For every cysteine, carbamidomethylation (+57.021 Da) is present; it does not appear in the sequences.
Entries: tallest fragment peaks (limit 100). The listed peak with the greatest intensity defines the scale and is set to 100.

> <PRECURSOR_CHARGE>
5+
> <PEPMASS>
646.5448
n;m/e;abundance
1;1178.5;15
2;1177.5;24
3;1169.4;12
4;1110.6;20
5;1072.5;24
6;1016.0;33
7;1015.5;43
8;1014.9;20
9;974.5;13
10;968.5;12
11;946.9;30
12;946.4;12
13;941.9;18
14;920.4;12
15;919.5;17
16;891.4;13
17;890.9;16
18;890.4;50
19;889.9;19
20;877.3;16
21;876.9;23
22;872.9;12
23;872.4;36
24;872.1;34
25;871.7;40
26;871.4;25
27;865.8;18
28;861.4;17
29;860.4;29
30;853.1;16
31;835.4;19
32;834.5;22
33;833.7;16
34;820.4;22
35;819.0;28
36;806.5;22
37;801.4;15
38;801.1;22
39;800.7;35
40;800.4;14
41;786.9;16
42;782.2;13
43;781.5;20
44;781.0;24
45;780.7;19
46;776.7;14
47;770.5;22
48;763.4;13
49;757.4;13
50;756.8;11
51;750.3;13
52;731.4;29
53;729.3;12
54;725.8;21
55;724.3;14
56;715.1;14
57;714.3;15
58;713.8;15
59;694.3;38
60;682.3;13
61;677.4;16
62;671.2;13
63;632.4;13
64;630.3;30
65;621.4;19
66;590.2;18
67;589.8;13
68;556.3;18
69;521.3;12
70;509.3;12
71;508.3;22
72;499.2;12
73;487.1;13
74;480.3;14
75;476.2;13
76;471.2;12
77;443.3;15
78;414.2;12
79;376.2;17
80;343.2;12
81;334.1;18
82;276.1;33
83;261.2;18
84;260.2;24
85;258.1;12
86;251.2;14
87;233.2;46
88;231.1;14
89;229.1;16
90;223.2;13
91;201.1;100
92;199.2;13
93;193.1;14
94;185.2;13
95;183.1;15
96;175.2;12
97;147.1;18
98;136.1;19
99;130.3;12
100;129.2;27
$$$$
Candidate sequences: {"GAFIDIGGVSGLLHISEISHDHIETPSSVLK": "99%"}
Modified residues: none; Molecular formula: C144H230N38O46; Monoisotopic mass: 3227.6826 Da; Mass error: +1.5 ppm; Matched intensity: 21%; Bonds covered: 12 of 30; Species: Trichodesmium erythraeum; Precursor neutral mass: 3227.688 Da; Residues whose order the peaks leave open: G1-F3, I4-I6, G7-V9, S10-G11, H14-I15, S16-D21, H22-I23, P26-V29
Ions assigned: 147.1 (y1); 260.2 (y2); 630.3 (y6); 731.4 (y7); 860.4 (y8); 1110.6 (y10); 889.9 (y16^2); 1015.5 (y18^2); 800.7 (y22^3); 871.7 (y25^3); 276.1 (b3); 974.5 (b11); 258.1 (b3-18); 476.2 (a5); 725.8 (b15^2 or y13^2); 946.4 (y17^2 or a11); 861.4 (y8+i)

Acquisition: Sample organism: Trichodesmium erythraeum IMS101. The sample: strain: IMS101. Digestion was done with trypsin. Spectra from Orbitrap Fusion. MS2 resolution: low (0.5 m/z tolerance).